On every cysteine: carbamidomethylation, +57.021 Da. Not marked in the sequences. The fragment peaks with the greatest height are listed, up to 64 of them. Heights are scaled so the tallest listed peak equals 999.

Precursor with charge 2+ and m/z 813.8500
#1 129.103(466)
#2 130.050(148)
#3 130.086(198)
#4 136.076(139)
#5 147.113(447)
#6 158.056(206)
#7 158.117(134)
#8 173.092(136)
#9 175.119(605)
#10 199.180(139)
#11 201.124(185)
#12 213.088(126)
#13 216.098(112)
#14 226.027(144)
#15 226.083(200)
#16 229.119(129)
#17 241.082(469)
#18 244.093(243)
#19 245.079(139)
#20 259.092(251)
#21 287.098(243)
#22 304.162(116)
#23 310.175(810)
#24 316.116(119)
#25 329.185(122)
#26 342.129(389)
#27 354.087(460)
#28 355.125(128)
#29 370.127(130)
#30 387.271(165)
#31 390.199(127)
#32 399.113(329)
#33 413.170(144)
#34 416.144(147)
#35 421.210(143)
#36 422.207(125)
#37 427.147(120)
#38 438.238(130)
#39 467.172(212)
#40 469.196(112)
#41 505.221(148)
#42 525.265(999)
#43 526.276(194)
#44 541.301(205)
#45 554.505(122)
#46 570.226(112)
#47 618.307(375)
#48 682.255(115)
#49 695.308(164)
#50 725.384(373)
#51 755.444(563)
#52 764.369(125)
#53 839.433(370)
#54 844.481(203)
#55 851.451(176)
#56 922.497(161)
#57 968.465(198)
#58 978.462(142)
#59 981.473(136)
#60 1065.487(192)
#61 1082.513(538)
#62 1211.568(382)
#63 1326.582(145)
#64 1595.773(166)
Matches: {"(carb)-NEEENENSISQYK": 0.90}
Monoisotopic mass: 1625.6805 Da
Precursor mass error: +3.0 ppm
Explained intensity: 42%
Cleavages seen: 11 of 12
Source protein: Small ribosomal subunit protein mS35 (MRPS35, P82673)
Residues: 301-313
Protein's organism: Homo sapiens
Measured neutral mass: 1625.685 Da
Order not shown by the fragments: S8-I9
Annotation: {"y1-H2O": 129.103, "y1-NH3": 130.086, "immonium Y": 136.076, "y1": 147.113, "b1": 158.056, "b2": 287.098, "y2": 310.175, "int(ISQ)": 329.185, "b3-NH3": 399.113, "b3": 416.144, "y3-NH3": 421.210, "y3": 438.238, "y4": 525.265, "y6": 725.384, "y7": 839.433, "y8": 968.465, "y9-NH3": 1065.487, "y9": 1082.513, "y10": 1211.568}

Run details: The origin of the sample is Homo sapiens. Sample conditions: run type: fraction series; strain: HEK293; material: cells; dose: 250 µg peptide; fraction: 01. Digestion was done with trypsin. The experiment used HCD for fragmentation.